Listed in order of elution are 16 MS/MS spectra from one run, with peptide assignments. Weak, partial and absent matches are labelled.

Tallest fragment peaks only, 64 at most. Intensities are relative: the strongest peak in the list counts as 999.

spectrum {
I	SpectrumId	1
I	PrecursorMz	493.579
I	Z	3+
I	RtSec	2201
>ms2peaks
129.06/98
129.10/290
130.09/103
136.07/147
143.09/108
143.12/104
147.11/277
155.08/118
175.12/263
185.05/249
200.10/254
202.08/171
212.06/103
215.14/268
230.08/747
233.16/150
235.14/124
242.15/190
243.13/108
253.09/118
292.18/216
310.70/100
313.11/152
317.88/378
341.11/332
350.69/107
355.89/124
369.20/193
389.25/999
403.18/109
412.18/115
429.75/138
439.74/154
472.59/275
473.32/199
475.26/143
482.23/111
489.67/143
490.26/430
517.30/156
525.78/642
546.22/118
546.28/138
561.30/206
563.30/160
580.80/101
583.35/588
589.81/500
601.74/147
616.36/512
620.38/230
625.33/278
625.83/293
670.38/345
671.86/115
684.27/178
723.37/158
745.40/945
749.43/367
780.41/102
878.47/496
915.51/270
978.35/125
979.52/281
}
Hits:
- DNAGAATEEFIK[+57.0215]R (75%)
- other (25%)
Identified fragments: 230.08: b2+, 525.78: y8++, 589.81: y10++, 878.47: y6+, 490.26: y7++, 749.43: y5+, 341.11: b4-NH3+, 625.83: y11++ iso1, 979.52: y7+, 625.33: y11++, 175.12: y1+, 200.10: int(AGA), 620.38: y4+, 561.30: y9++, 473.32: y3+, 202.08: a2+, 439.74: y6++, 212.06: b2-H2O+, 580.80: y10-H2O++, 310.70: y4++

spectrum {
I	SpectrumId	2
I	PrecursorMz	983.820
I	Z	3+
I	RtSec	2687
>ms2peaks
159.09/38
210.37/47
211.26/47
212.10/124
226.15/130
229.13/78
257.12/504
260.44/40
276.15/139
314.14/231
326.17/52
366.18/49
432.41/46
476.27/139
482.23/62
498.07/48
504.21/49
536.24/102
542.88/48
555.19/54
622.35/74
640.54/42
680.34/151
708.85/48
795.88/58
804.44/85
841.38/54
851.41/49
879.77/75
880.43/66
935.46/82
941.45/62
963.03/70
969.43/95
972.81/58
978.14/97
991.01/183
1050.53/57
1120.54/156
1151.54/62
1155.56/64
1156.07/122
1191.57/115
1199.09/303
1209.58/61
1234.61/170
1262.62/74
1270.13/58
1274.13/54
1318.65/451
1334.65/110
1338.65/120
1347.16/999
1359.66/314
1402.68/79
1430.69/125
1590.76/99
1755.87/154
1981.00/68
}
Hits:
- [+57.0215]-AQGPAASAEEPKPVEAPAANSDQTVTVKE (55%)
- other (45%)
Identified fragments: 1347.16: y27++, 257.12: b2+, 1318.65: y26++, 1359.66: y13+, 1199.09: y23++, 314.14: b3+, 991.01: y19++, 1234.61: y24++, 1120.54: y10+, 1755.87: y17+, 680.34: y13++, 476.27: y4+, 276.15: y2+, 226.15: int(PK), 1430.69: y14+, 1156.07: y22++ iso1, 1338.65: y27-NH3++, 1191.57: y11+, 536.24: b6-NH3+, 1590.76: b16+, 978.14: precursor-NH3+++, 969.43: b10+, 804.44: y7+, 1402.68: y28-NH3++, 229.13: a2+, 622.35: int(PKPVEA), 1262.62: y12+, 1981.00: y19+, 1155.56: y22++, 482.23: b5+, 795.88: b16++, 1270.13: y25++, 326.17: int(PVE)

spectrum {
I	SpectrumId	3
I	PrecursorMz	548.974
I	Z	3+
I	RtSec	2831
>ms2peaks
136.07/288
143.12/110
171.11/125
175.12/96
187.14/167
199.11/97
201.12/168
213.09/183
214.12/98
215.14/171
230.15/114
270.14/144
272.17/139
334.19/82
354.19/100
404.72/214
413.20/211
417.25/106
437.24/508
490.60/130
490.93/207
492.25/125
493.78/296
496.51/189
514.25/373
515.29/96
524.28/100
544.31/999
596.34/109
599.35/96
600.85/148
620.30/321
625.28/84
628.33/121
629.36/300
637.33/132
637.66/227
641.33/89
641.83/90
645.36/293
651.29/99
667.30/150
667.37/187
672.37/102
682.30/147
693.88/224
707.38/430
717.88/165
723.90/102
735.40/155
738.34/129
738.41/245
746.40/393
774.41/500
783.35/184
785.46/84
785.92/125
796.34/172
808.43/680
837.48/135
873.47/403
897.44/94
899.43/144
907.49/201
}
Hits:
- TPALVNAAVTYSK[+57.0215]PR (75%)
- other (25%)
Identified fragments: 544.31: y4+, 808.43: y6+, 707.38: y5+, 136.07: immonium Y, 738.41: b8+, 404.72: y6++, 907.49: y7+, 667.37: b7+, 270.14: b3+, 272.17: y2+, 837.48: b9+, 171.11: a2+, 596.34: b6+, 723.90: y13++, 354.19: y5++, 199.11: b2+, 175.12: y1+, 515.29: y14+++

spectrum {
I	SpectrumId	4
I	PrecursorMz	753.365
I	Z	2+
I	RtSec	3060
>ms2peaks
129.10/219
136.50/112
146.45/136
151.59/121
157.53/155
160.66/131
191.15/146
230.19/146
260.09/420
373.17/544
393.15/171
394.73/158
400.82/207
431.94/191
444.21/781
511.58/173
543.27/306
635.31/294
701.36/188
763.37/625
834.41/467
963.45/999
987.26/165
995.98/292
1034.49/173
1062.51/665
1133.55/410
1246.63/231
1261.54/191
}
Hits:
- [+57.0215]-SDLAVEAGAPYAER (70%)
- other (30%)
Identified fragments: 963.45: y9+, 444.21: b4+, 1062.51: y10+, 763.37: y7+, 373.17: b3+, 834.41: y8+, 260.09: b2+, 1133.55: y11+, 543.27: b5+, 635.31: y5+, 1246.63: y12+

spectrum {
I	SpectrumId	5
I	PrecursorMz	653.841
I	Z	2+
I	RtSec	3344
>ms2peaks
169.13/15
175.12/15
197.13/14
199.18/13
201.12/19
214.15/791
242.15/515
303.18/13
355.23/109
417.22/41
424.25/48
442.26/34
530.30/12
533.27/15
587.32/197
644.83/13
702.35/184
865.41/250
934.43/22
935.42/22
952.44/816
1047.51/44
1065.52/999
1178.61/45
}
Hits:
- [+57.0215]-ALLSYDGLNQR (80%)
- other (20%)
Identified fragments: 1065.52: y9+, 952.44: y8+, 214.15: a2+, 242.15: b2+, 865.41: y7+, 587.32: y5+, 702.35: y6+, 355.23: b3+, 424.25: b4-H2O+, 1178.61: y10+, 1047.51: y9-H2O+, 417.22: y3+, 442.26: b4+, 935.42: y8-NH3+, 934.43: y8-H2O+, 201.12: int(LS), 533.27: y9++, 175.12: y1+, 303.18: y2+, 644.83: precursor-H2O++, 530.30: y4+

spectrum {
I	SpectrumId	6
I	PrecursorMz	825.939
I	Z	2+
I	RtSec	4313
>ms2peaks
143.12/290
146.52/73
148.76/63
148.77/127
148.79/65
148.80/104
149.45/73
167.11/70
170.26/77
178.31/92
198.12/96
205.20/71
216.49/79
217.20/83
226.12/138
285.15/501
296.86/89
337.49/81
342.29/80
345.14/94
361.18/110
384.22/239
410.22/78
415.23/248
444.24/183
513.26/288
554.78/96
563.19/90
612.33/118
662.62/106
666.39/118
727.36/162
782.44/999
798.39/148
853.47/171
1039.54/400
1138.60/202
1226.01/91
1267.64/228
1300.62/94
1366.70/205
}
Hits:
- [+57.0215]-LNVEVDAAPPVDLNK (70%)
- other (30%)
Identified fragments: 782.44: y7+, 285.15: b2+, 1039.54: y10+, 143.12: a1+, 513.26: b4+, 384.22: b3+, 1267.64: y12+, 1138.60: y11+, 853.47: y8+, 727.36: b6+, 798.39: b7+, 612.33: b5+

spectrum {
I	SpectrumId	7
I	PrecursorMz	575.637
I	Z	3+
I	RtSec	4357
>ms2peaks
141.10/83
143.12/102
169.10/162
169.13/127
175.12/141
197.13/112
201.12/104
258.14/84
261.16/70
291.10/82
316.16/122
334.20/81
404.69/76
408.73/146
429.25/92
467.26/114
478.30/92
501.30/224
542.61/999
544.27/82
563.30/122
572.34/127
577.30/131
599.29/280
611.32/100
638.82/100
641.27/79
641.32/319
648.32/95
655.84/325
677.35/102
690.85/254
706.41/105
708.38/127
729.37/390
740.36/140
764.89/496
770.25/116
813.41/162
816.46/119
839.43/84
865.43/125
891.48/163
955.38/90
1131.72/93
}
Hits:
- VPAFLSAAEVEEH[+57.0215]LR (60%)
- VPAFLSAAEVEE[+57.0215]HLR (15%)
- other (25%)
Identified fragments, taking the likeliest candidate: 542.61: y14+++, 764.89: y13++, 729.37: y12++, 655.84: y11++, 599.29: y10++, 813.41: y14++, 175.12: y1+, 740.36: y5+, 169.13: a2+, 316.16: int(PAF), 197.13: b2+, 611.32: y4+, 429.25: int(PAFL), 839.43: y6+

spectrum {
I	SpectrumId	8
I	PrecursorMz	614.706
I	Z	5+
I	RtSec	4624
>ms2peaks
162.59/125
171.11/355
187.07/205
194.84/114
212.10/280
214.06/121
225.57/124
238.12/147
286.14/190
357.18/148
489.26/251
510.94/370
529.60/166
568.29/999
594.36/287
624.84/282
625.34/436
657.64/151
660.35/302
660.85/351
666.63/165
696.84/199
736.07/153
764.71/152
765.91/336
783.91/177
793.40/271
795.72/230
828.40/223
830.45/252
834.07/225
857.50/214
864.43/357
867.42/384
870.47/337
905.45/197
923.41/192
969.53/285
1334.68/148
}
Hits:
- VADALTNAVAHVDDM[+15.9949]PNALSALSDLHAH[+57.0215]K (15%)
- VADALTNAVAHVDDM[+15.9949]PNALSALSDLH[+57.0215]AHK (15%)
- VADALTNAVAHVDDM[+15.9949]PNALSALSD[+57.0215]LHAHK (5%)
- other (65%)
Identified fragments, taking the likeliest candidate: 568.29: y10++, 867.42: y24+++, 510.94: y14+++, 864.43: y7+, 171.11: b2+, 660.85: y12++ iso1, 765.91: y14++, 660.35: y12++, 624.84: y11++, 212.10: int(PN), 489.26: y8++, 795.72: y22+++, 187.07: int(AD), 696.84: b14++, 286.14: b3+, 357.18: b4+, 162.59: y2-NH3++

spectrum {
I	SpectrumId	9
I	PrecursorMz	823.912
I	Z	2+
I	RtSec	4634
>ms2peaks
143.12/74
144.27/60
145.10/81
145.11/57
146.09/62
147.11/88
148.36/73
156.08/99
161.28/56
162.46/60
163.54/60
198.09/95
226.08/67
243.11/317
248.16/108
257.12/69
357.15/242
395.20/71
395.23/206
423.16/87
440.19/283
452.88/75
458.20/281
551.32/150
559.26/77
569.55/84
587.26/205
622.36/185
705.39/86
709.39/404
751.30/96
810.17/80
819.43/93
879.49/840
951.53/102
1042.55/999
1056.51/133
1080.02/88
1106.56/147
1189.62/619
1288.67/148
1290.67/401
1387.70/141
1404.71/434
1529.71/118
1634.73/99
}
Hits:
- [+57.0215]-ANNTFYGLSAGVFTK (50%)
- other (50%)
Identified fragments: 1042.55: y10+, 879.49: y9+, 1189.62: y11+, 1404.71: y13+, 709.39: y7+, 1290.67: y12+, 243.11: b2+, 440.19: b4-H2O+, 458.20: b4+, 357.15: b3+, 395.23: y3+, 587.26: b5-H2O+, 622.36: y6+, 551.32: y5+, 248.16: y2+, 751.30: b6-NH3+, 147.11: y1+, 226.08: b2-NH3+

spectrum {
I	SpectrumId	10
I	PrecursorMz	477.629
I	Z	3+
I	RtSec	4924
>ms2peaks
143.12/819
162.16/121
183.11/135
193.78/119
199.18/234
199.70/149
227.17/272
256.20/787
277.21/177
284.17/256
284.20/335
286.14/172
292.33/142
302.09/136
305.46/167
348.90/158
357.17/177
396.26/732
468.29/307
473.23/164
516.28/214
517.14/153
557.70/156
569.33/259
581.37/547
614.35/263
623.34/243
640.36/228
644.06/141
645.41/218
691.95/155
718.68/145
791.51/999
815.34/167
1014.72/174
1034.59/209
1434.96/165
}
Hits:
- [+57.0215]-LLLDGAPLIAIHK (70%)
- other (30%)
Identified fragments: 791.51: y7+, 143.12: a1+, 256.20: a2+, 396.26: y7++, 581.37: y5+, 284.20: b2+, 468.29: y4+, 227.17: int(LL), 569.33: b5+, 284.17: y2+, 199.18: int(LL-CO), 640.36: b6+, 645.41: int(PLIAIH), 1034.59: y10+, 357.17: int(LDGA), 286.14: int(LDG)

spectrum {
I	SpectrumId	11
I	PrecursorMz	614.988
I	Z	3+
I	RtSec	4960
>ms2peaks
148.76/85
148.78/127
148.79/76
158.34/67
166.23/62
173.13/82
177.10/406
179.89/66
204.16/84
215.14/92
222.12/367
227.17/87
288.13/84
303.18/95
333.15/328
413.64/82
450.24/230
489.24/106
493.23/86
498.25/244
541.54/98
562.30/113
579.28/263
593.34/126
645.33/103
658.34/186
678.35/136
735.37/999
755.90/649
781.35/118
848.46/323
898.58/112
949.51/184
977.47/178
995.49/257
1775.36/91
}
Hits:
- [+57.0215]-FQPVHDLTIGVEFGAR (65%)
- other (35%)
Identified fragments: 735.37: y7+, 755.90: y14++, 177.10: a1+, 333.15: b2+, 848.46: y8+, 579.28: y5+, 995.49: b8+, 498.25: b8++, 450.24: y4+, 949.51: y9+, 977.47: b8-H2O+, 678.35: y6+, 781.35: b6+, 562.30: int(PVHDL), 489.24: b8-H2O++, 303.18: y3+, 215.14: int(LT)

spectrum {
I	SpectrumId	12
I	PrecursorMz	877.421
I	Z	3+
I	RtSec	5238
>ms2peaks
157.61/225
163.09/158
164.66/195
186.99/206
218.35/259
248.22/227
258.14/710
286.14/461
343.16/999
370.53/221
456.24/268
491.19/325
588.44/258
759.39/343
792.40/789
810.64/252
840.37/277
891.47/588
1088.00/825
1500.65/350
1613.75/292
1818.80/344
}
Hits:
- [+57.0215]-DLGLPTEAYISVEEVHDDGTPTSK (35%)
- TSNPFLVAAQDSETDYVTTDNLTK (20%)
- other (45%)
Identified fragments, taking the likeliest candidate: 343.16: b3+, 1088.00: y20++, 258.14: a2+, 286.14: b2+, 1613.75: y15+, 456.24: b4+

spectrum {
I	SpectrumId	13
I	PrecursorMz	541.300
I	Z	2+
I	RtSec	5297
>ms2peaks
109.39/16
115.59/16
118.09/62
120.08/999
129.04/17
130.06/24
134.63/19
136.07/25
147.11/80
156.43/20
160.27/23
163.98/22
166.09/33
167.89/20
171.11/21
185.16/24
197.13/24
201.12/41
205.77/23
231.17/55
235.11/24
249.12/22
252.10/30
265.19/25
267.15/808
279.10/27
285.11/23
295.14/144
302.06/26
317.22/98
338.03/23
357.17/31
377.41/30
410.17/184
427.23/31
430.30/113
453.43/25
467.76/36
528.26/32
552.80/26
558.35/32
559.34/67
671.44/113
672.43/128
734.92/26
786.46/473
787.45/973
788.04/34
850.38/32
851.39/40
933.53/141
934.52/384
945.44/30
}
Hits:
- FFDIQ[+0.9840]LGIK (99%)
Explained intensity: 70% | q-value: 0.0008 | Protein match: Mammalian ependymin-related protein 1 (EPDR1, Q9UM22)
Identified fragments: 120.08: immonium F, 787.45: y7+, 267.15: a2+, 934.52: y8+, 410.17: b3+, 295.14: b2+, 672.43: y6+, 430.30: y4+, 317.22: y3+, 147.11: y1+, 559.34: y5+, 467.76: y8++, 171.11: int(LG)

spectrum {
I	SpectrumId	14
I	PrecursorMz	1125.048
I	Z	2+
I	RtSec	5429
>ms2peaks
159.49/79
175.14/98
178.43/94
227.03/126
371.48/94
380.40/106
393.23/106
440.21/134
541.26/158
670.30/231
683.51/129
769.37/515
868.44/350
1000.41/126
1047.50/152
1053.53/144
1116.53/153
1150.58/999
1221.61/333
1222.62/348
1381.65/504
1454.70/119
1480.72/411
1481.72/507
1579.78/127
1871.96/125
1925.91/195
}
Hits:
- [+57.0215]-VPADTEVVC[+57.0215]APPTAYIDFAR (40%)
- other (60%)
Identified fragments: 1150.58: y10+, 769.37: b7+, 1481.72: y13+ iso1, 1381.65: y12+, 1480.72: y13+, 868.44: b8+, 1222.62: y11+ iso1, 1221.61: y11+, 670.30: b6+, 541.26: b5+, 1116.53: precursor-NH3++, 1053.53: y9+, 440.21: b4+, 1579.78: y14+, 393.23: y3+

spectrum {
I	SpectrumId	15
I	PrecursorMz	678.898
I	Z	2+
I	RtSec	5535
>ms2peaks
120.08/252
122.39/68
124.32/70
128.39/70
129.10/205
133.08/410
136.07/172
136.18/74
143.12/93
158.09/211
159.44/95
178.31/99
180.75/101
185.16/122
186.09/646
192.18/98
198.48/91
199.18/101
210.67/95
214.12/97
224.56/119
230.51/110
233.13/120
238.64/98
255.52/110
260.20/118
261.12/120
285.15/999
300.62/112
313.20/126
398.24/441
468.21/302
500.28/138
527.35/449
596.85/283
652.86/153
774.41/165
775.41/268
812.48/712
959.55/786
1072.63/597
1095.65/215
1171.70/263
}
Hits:
- [+57.0215]-GAVLFGLDPAVIK (75%)
- other (25%)
Identified fragments: 285.15: b3+, 959.55: y9+, 812.48: y8+, 186.09: b2+, 1072.63: y10+, 527.35: y5+, 398.24: b4+, 1171.70: y11+, 120.08: immonium F, 158.09: a2+, 129.10: y1-H2O+, 260.20: y2+

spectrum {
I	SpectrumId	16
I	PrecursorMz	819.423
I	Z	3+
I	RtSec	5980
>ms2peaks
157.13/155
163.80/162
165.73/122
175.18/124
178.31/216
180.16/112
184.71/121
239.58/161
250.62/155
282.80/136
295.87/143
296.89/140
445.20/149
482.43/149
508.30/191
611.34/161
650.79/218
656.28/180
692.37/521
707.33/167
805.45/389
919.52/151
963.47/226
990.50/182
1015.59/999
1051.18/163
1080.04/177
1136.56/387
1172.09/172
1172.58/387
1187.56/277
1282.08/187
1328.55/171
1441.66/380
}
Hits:
- IANDNSLNH[+57.0215]EYLPILGLAEFR (20%)
- IAND[+57.0215]NSLNHEYLPILGLAEFR (5%)
- IANDNSLNHE[+57.0215]YLPILGLAEFR (5%)
- other (70%)
Identified fragments, taking the likeliest candidate: 1015.59: y9+, 692.37: y6+, 805.45: y7+, 1136.56: y19++, 1441.66: b12+, 508.30: y9++, 656.28: b11-NH3++, 1172.09: y20++, 157.13: a2+

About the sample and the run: Sample: Homo sapiens. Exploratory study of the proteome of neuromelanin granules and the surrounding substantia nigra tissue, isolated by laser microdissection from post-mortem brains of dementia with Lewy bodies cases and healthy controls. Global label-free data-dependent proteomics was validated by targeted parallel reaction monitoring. Enzyme used for proteolysis: trypsin. Instrument and fragmentation method: Orbitrap Fusion Lumos, HCD.